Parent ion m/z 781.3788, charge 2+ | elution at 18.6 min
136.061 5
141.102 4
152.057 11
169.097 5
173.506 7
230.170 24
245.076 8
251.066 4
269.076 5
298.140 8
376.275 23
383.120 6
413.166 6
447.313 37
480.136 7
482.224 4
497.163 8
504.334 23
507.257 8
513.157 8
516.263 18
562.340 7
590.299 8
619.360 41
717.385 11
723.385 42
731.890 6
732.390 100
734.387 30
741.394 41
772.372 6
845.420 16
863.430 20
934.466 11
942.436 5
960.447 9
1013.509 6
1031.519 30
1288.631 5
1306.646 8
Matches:
- [+229.1629]-SGSES[+79.9663]SVDQK[+229.1629] | 0.60
- [+229.1629]-SGSESS[+79.9663]VDQK[+229.1629] | 0.30
The fragments leave the site open.
Protein: Serine/arginine repetitive matrix protein 2 (SRRM2, Q9UQ35)
Protein positions: 1517-1526
Species: Homo sapiens
Precursor neutral mass: 1560.743 Da
Fragment annotation, taking the likeliest candidate: 732.390: parent-H3PO4(2+); 619.360: y3; 230.170: intact tag; 376.275: y1; 504.334: y2; 845.420: b7-H3PO4; 960.447: b8-H3PO4; 590.299: b4; 772.372: parent-H2O(2+)

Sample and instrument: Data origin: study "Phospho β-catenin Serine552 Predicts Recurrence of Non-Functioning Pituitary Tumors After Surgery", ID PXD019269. Sample source (organism): Homo sapiens. Experimental condition: material: pituitary tumour tissue; clinical group: non-functioning pituitary tumour; extract: TiO2 phosphopeptide enrichment; tmt channels: non-invasive/non-recurrent (126), invasive (127, 129), recurrent (130); fraction: bRPLC fraction 6. Cleaved with trypsin. Instrument: LTQ Orbitrap; fragmentation: HCD.